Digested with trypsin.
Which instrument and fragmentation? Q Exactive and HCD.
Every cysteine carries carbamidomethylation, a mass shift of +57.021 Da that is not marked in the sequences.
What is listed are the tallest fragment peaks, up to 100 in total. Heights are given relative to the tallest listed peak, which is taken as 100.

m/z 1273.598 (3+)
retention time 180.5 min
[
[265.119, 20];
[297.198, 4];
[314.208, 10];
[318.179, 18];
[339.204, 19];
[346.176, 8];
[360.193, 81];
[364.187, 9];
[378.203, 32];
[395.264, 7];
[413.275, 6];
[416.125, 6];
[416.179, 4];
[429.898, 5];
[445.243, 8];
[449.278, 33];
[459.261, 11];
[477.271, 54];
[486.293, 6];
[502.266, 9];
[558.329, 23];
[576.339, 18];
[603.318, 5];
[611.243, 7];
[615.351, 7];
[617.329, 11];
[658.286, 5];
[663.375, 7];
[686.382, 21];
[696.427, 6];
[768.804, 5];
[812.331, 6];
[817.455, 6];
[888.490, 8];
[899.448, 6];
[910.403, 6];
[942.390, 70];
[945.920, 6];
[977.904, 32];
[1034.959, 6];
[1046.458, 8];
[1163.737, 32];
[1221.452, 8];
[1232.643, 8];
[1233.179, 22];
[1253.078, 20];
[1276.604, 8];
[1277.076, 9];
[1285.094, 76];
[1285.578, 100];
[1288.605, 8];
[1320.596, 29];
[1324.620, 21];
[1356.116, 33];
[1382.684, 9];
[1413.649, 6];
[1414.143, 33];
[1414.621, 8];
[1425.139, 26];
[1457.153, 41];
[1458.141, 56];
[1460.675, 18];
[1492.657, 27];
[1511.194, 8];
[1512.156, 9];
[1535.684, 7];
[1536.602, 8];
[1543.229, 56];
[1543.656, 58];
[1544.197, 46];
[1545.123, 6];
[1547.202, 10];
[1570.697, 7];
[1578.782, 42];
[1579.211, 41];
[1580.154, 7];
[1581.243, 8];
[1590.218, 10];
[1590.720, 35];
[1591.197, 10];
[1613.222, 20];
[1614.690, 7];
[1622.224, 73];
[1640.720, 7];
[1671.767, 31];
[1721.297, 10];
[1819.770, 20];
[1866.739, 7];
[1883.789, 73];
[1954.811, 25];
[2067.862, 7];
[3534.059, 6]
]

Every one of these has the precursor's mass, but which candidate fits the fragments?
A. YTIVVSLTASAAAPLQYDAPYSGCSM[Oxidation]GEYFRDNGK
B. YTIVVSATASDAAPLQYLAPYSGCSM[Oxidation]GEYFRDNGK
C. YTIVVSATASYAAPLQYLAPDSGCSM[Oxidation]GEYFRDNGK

YTIVVSATASDAAPLQYLAPYSGCSM[Oxidation]GEYFRDNGK, candidate B.

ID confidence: 99%
What each peak is:
b2+: 265.12
int. TIV: 314.21
y3+: 318.18
int. PLQ: 339.20
b3-H2O+: 360.19
b3+: 378.20
int. TIVV: 413.28
y4-NH3+: 416.18
int. YLAP: 445.24
a4+: 449.28
b4-H2O+: 459.26
b4+: 477.27
int. PLQY: 502.27
b5-H2O+: 558.33
b5+: 576.34
int. PLQYL: 615.35
b6+: 663.38
y13++: 768.80
y14++: 812.33
b8-H2O+: 817.46
b9-H2O+: 888.49
y7+: 899.45
y16++: 942.39
y17++: 977.90
y22-CH4SO++: 1253.08
y22++: 1285.09
y23-CH4SO++: 1288.61
y23++: 1320.60
y24++: 1356.12
y25++: 1413.65
y26-CH4SO++: 1425.14
y26++: 1457.15
y27-CH4SO++: 1460.68
y27++: 1492.66
y13+: 1536.60
y30-CH4SO++: 1590.22
y30-CH4SO++ isotope: 1590.72
y30-H2O++: 1613.22
y30++: 1622.22
y31++: 1671.77
y32++: 1721.30
y16-CH4SO+: 1819.77
y16-NH3+: 1866.74
y16+: 1883.79
y17+: 1954.81
y18+: 2067.86